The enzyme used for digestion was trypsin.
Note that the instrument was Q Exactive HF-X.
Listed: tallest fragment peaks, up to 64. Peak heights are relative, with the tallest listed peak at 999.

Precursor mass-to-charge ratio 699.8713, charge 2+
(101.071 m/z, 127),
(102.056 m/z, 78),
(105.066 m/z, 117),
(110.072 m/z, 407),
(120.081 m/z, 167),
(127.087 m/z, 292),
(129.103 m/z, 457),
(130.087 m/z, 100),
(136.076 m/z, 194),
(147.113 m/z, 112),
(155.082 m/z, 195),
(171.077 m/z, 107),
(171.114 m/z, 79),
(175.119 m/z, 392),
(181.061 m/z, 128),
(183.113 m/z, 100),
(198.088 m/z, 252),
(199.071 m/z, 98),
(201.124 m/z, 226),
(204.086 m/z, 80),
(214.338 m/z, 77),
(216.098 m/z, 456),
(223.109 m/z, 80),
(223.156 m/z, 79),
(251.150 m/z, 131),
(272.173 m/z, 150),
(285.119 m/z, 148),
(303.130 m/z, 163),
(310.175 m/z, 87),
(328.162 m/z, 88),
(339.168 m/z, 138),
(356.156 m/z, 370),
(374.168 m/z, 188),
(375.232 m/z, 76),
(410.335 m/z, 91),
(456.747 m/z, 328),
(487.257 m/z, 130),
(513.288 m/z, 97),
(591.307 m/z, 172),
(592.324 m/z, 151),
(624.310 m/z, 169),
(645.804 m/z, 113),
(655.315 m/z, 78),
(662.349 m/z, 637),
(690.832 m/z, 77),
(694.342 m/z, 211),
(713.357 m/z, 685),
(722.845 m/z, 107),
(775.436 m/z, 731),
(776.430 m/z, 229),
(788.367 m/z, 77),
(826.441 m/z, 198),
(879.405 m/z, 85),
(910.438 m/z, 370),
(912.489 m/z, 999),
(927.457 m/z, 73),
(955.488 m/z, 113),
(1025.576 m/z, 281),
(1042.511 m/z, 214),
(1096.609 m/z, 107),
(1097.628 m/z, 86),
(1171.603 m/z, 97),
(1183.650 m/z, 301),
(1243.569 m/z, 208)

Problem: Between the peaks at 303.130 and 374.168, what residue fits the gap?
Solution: Gap of 71.038 observed, consistent with residue mass 71.037 for alanine (A).

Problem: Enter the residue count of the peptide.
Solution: 13 amino acid residues.

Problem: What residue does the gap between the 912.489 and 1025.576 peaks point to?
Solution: Between the peaks lies a gap of 113.087, matching leucine or isoleucine (L/I), for which the residue mass is 113.084.

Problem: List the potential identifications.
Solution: SQSAIHLASETVR
Estimated confidence: very strong
Not ruled out: none

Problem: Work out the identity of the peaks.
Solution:
y8: 912.49
y7: 775.44
y6: 662.35
b2: 216.10
immonium H: 110.07
y1: 175.12
b4-H2O: 356.16
y8²⁺: 456.75
y11: 1183.65
y9: 1025.58
b2-H2O: 198.09
internal TV: 201.12
b4: 374.17
y5: 591.31
b6: 624.31
b3: 303.13
y11²⁺: 592.32
b3-H2O: 285.12
internal IH: 251.15
b5: 487.26
immonium Q: 101.07
y10: 1096.61
internal TV-H2O: 183.11
b2-NH3: 199.07
y9²⁺: 513.29
internal IH-CO: 223.16
immonium E: 102.06
y3: 375.23